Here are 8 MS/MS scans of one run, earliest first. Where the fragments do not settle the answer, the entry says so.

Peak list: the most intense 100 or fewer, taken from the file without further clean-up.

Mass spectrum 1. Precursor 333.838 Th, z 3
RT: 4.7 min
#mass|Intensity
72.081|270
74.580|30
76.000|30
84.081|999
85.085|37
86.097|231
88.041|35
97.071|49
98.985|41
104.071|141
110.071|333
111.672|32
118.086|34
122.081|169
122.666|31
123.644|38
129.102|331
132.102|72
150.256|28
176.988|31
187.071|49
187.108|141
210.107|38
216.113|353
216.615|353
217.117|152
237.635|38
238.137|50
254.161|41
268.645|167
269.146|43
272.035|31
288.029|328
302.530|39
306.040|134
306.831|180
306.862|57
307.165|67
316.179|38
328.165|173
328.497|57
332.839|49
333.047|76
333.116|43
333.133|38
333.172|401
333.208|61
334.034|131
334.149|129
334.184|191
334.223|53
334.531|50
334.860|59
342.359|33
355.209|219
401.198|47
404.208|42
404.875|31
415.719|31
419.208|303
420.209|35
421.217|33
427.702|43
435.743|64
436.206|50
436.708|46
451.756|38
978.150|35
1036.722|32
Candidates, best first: unknown

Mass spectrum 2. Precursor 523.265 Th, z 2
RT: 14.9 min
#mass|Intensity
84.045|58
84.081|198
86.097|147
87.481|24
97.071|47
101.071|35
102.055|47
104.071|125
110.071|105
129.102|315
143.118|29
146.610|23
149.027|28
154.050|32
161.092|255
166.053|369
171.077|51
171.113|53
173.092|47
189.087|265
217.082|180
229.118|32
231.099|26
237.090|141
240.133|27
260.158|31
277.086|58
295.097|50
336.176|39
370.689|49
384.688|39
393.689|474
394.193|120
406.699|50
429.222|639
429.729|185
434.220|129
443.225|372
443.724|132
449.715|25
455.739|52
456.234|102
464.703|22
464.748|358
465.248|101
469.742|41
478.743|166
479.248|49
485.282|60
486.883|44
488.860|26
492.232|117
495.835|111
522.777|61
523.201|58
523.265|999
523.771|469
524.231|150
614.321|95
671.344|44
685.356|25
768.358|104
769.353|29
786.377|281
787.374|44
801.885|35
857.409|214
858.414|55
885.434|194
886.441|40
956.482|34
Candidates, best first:
1. REKAEGDVAA - 0.90
Fragment annotation:
ion	m/z
y2	161.092
y3	260.158
b4	485.282
b5	614.321
b6	671.344
b6 2+	336.176
b7	786.377
b7 2+	393.689
b8	885.434
b8 2+	443.225
b9	956.482
b9 2+	478.743
b7-H2O	768.358
b7-H2O 2+	384.688
b8-H2O 2+	434.220
b9-H2O 2+	469.742
prec 2+	523.265
imm. E-H2O	84.045
imm. K-NH3	84.081
imm. E	102.055
b7 2+ iso1	394.193
b8 2+ iso1	443.724
b9 2+ iso1	479.248
prec 2+ iso1	523.771
b7 iso1	787.374
b8 iso1	886.441

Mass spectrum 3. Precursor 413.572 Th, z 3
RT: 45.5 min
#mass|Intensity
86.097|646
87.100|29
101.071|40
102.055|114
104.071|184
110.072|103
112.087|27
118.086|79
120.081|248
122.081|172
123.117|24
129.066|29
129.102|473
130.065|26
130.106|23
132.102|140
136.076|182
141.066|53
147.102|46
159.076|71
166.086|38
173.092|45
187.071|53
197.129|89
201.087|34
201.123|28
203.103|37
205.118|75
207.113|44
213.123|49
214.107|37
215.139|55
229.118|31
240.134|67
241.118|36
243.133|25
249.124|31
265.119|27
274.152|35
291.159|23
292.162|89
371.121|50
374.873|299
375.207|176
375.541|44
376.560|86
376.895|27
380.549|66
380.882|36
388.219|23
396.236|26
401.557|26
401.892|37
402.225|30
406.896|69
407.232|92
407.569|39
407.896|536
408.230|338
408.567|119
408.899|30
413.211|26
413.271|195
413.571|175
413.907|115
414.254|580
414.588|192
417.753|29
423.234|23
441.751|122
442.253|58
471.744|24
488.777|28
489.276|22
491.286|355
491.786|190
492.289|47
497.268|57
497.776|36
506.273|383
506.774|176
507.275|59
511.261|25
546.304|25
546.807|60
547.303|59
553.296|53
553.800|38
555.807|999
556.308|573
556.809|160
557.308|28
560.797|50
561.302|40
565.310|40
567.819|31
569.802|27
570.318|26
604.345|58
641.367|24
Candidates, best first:
1. KEFLRQYRV - 0.90
Fragment annotation:
ion	m/z
y1	118.086
y4	565.310
y6 2+	417.753
y7 2+	491.286
y8 2+	555.807
y4-H2O	547.303
y8-H2O 2+	546.807
b2-H2O	240.134
b2-NH3	241.118
prec-NH3 3+	407.896
prec 3+	413.571
internal-EFLR	546.304
imm. L/I	86.097
imm. Q	101.071
imm. E	102.055
imm. R-NH3	112.087
imm. F	120.081
imm. Y	136.076
imm. L/I iso1	87.100
prec-NH3 3+ iso1	408.230
prec-NH3 3+ iso2	408.567
prec-NH3 3+ iso3	408.899
prec 3+ iso1	413.907
y7 2+ iso1	491.786
y7 2+ iso2	492.289
y8 2+ iso1	556.308
y8 2+ iso2	556.809
y8 2+ iso3	557.308

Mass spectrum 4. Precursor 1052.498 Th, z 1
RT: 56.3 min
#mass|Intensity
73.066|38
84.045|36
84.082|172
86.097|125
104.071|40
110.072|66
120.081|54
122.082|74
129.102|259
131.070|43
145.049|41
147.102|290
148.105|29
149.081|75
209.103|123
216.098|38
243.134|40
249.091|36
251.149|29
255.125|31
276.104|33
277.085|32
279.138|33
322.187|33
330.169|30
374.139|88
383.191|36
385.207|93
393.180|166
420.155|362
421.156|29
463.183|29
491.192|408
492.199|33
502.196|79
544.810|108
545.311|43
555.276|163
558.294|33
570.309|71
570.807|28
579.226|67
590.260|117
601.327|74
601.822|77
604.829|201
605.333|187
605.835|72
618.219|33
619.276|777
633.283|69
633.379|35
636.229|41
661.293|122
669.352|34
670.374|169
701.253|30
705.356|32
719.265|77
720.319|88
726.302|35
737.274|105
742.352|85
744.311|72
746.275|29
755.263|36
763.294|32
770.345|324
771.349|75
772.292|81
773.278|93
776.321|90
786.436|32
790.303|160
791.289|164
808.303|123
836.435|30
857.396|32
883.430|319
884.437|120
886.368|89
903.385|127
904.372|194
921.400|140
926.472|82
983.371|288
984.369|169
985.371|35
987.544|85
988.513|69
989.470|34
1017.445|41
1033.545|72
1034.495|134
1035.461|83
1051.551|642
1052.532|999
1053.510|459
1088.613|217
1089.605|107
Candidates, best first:
1. SEM[Oxidation]TGNTALL - 0.90
Fragment annotation:
ion	m/z
y8	836.435
b6	636.229
b7	737.274
b8	808.303
b9	921.400
b6-H2O	618.219
b7-H2O	719.265
b8-CH4SO	744.311
b8-H2O	790.303
b8-NH3	791.289
b9-CH4SO	857.396
b9-H2O	903.385
b9-NH3	904.372
prec-H2O	1034.495
prec-NH3	1035.461
imm. E-H2O	84.045
imm. L/I	86.097

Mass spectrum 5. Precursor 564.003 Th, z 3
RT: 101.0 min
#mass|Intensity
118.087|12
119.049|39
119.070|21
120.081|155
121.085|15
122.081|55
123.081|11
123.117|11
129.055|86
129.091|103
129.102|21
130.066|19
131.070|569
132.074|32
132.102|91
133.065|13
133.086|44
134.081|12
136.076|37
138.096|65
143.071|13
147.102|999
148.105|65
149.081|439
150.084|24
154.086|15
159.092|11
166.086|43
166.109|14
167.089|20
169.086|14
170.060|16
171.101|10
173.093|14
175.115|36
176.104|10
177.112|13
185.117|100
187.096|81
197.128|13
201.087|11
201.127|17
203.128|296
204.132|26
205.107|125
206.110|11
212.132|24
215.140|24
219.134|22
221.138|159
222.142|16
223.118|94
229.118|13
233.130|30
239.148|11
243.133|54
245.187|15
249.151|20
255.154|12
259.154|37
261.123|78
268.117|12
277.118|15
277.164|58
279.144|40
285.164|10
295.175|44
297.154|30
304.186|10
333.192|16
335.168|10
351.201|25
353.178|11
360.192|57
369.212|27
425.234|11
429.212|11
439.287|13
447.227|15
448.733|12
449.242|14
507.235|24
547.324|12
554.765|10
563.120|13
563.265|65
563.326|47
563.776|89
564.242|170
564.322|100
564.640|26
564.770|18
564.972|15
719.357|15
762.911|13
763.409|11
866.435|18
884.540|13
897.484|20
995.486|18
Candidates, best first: unknown

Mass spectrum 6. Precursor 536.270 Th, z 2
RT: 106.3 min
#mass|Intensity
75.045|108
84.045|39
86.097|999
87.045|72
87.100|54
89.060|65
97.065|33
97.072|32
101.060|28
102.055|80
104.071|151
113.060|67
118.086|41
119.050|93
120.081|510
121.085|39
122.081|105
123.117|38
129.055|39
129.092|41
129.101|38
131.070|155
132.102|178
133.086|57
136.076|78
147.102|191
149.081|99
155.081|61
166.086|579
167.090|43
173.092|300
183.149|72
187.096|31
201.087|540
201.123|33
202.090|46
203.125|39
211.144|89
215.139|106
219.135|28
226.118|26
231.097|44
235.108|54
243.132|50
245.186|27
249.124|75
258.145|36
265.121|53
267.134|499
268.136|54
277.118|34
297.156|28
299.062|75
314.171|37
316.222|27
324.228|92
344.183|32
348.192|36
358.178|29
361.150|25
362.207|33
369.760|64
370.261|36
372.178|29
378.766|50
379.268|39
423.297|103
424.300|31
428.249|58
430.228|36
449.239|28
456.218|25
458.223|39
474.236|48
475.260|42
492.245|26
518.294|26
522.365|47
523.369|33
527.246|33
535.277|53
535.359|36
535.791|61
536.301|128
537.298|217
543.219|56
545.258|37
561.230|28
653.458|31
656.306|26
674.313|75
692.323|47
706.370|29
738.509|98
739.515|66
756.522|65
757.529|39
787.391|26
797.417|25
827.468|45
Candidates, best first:
1. AESGLSFITF - 0.95
Fragment annotation:
ion	m/z
y1	166.086
y2	267.134
b2	201.087
b5	458.223
b6	545.258
b7	692.323
y2-H2O	249.124
y3-H2O	362.207
b6-H2O	527.246
b7-H2O	674.313
b8-H2O	787.391
a2	173.092
a5	430.228
internal-LS	201.123
internal-IT	215.139
internal-SF	235.108
internal-SGL	258.145
internal-LSF	348.192
internal-SFIT	449.239
imm. E-H2O	84.045
imm. L/I	86.097
imm. E	102.055
imm. F	120.081
imm. L/I iso1	87.100
imm. F iso1	121.085
y1 iso1	167.090
b2 iso1	202.090
y2 iso1	268.136

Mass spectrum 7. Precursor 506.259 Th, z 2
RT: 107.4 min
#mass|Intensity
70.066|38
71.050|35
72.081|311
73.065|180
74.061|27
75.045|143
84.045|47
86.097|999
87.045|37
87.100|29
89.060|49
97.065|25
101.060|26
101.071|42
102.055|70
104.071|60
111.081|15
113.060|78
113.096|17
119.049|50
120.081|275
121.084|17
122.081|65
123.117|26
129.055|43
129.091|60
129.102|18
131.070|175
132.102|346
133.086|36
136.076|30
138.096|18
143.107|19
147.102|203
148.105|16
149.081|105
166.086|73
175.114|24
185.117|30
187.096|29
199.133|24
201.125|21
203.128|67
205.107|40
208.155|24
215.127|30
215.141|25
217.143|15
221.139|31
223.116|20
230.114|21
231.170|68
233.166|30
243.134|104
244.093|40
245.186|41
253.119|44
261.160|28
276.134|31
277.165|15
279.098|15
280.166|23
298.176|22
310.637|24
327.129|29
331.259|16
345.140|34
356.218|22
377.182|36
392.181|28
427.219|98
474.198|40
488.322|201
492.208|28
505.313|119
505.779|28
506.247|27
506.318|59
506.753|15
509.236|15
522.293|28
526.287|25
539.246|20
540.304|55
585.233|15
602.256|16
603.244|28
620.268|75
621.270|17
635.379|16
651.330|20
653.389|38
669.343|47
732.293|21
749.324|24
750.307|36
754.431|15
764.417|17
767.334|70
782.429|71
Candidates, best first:
1. NETFQFIL - 0.95
Fragment annotation:
ion	m/z
y1	132.102
y2	245.186
b2	244.093
b3	345.140
b4	492.208
b5	620.268
b6	767.334
b3-H2O	327.129
b4-H2O	474.198
b5-H2O	602.256
b5-NH3	603.244
b6-H2O	749.324
b6-NH3	750.307
internal-TFQ	377.182
imm. T	74.061
imm. E-H2O	84.045
imm. L/I	86.097
imm. Q	101.071
imm. E	102.055
imm. F	120.081
imm. L/I iso1	87.100
imm. F iso1	121.084
b5 iso1	621.270

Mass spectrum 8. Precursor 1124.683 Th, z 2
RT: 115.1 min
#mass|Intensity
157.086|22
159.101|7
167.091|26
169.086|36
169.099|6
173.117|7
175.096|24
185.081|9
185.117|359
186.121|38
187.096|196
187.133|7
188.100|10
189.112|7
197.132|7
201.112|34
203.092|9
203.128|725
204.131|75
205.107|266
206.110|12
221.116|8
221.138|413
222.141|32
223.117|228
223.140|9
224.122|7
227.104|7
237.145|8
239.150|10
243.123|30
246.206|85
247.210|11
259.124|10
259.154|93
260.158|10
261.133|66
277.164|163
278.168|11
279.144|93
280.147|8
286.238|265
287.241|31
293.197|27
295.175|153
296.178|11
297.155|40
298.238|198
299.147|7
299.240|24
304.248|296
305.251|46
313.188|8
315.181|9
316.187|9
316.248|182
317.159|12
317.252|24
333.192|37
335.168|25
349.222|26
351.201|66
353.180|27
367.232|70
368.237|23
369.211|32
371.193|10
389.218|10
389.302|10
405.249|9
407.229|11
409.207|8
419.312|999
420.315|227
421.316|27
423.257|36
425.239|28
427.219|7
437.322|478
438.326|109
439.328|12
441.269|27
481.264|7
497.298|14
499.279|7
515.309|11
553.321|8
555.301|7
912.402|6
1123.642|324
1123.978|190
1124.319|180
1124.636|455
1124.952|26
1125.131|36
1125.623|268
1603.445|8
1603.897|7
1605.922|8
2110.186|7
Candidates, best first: none found

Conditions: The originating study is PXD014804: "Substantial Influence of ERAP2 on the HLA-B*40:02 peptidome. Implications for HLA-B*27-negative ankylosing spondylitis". The material is from Homo sapiens. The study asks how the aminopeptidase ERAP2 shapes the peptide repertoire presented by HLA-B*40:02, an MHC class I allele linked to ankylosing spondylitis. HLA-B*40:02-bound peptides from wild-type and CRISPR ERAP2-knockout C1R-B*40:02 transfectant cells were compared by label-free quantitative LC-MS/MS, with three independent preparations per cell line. Recorded for this sample: strain: HMy2.C1R transfected with HLA-B*40:02; material: B lymphoblastoid cells; extract: HLA class I-bound peptides (W6/32 immunoaffinity, acid elution). No protease was added before measurement. Instrument: Q Exactive (fragmentation by HCD).